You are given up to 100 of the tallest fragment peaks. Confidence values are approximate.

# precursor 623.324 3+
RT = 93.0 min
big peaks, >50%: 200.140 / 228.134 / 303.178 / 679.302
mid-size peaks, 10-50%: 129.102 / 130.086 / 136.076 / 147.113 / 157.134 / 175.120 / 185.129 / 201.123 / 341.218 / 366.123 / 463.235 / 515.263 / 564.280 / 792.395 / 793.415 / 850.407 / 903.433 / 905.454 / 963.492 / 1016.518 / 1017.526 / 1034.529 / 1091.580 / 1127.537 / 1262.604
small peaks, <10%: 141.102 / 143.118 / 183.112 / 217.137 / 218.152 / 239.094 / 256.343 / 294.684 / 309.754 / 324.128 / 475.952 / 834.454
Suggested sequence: IALNGHEVELLDTGGMAK
How sure: 99%
PTMs: none
Theoretical neutral mass: 1866.9509 Da
Explained intensity: 48%
Protein: GTPase Der (der, O25505)
Residues: 51-68
Protein's organism: Helicobacter pylori
Residues whose order the peaks leave open: I1-A2, L3-V8, G14-M16
Peak annotations: 200.140 y2-H2O, 679.302 y7, 963.492 b9, 129.102 y1-H2O, 792.395 y8, 185.129 b2, 157.134 a2, 1017.526 y10-H2O iso1, 564.280 y6, 130.086 y1-NH3, 147.113 y1, 1016.518 y10-H2O, 1034.529 y10, 201.123 y2-NH3, 463.235 y5, 834.454 b8, 218.152 y2

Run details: Sample details: organism: Helicobacter pylori. Peptides were produced with trypsin as the protease.